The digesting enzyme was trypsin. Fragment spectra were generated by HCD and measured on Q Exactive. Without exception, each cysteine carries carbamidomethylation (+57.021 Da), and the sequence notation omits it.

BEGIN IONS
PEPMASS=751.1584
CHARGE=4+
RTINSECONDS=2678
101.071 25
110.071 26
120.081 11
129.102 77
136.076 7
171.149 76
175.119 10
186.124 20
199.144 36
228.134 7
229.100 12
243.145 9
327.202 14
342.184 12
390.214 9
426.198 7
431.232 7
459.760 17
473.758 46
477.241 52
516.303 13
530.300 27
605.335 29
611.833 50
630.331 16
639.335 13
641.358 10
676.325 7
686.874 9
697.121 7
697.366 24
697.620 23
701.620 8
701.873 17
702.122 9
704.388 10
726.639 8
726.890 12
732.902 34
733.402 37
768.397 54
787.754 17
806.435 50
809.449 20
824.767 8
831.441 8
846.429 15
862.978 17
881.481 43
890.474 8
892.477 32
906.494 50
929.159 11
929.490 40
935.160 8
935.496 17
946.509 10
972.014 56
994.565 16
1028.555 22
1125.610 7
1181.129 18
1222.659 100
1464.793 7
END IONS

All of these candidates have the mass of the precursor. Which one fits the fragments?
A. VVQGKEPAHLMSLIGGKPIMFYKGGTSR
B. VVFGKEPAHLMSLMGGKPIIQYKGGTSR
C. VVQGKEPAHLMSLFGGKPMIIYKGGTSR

It is C, VVQGKEPAHLMSLFGGKPMIIYKGGTSR. b and y ions with a match: 21 for A, 6 for B and 30 for C.

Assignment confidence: 0.99
Interpreted peaks:
175.119,y1
477.241,y5
605.335,y6
768.397,y7
881.481,y8
994.565,y9
1125.610,y10
1222.659,y11
611.833,y11(2+)
704.388,y13(2+)
1464.793,y14
732.902,y14(2+)
806.435,y15(2+)
862.978,y16(2+)
906.494,y17(2+)
972.014,y18(2+)
1028.555,y19(2+)
1181.129,y22(2+)
787.754,y22(3+)
892.477,y25(3+)
935.160,y26(3+)
701.620,y26(4+)
199.144,b2
327.202,b3
641.358,b6
809.449,b8
946.509,b9
473.758,b9(2+)
530.300,b10(2+)
639.335,b12(2+)
890.474,b17(2+)
929.490,b9-NH3
630.331,b12-H2O(2+)
686.874,b13-H2O(2+)
171.149,a2
186.124,internal GK
228.134,internal VQ
229.100,internal PM
243.145,internal GGK
342.184,internal PMI
390.214,internal FGGK
101.071,Imm-Q
110.071,Imm-H
120.081,Imm-F
136.076,Imm-Y
701.873,y26(4+) iso1
702.122,y26(4+) iso2
733.402,y14(2+) iso1
935.496,y26(3+) iso1